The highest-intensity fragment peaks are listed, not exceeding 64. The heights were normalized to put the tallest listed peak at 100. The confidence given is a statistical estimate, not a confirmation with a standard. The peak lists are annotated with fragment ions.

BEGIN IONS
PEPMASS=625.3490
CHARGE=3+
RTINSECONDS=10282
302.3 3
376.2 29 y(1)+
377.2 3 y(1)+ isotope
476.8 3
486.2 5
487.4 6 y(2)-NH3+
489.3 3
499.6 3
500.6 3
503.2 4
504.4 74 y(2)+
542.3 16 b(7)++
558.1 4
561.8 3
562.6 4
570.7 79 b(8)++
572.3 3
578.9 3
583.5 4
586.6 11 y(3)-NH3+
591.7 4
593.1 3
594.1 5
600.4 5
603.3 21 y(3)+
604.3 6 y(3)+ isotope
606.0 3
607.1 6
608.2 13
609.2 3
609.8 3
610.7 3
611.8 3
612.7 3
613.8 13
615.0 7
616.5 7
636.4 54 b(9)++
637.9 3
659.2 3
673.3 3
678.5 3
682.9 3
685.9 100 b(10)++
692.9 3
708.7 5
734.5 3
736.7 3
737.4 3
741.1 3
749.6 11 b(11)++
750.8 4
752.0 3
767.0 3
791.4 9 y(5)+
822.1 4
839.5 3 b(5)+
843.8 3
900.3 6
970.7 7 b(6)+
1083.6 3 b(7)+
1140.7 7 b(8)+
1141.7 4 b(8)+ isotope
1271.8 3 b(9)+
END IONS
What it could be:
  [TMT6plex]-DFIFSMLGMVQK[TMT6plex], probability 99%
PTMs: a TMT 6/10/11-plex tag on the N-terminus and a TMT 6/10/11-plex tag on K12
Calculated monoisotopic mass: 1873.0247 Da
Mass error: +0.2 ppm
Bond coverage: 7 of 11
Source protein: Nucleotidyltransferase MB21D2 (MB21D2, Q8IYB1)
Position in protein: 64-75
Species: Homo sapiens
Measured neutral mass: 1873.025 Da
Residues the ladder does not order: D1-S5

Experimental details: Organism: Homo sapiens. The sample: material: cells; health: high grade serous ovarian cancer; extract: acetyl-lysine peptide enrichment (acetylome); multiplexed conditions: cell line pairs (platinum-sensitive and resistant), carboplatin 8 h, 24 h or vehicle, plus bridge channel. enzyme=trypsin. Fragment spectra were generated by CID and measured on Orbitrap Fusion. Fragment tolerance: 0.5 m/z.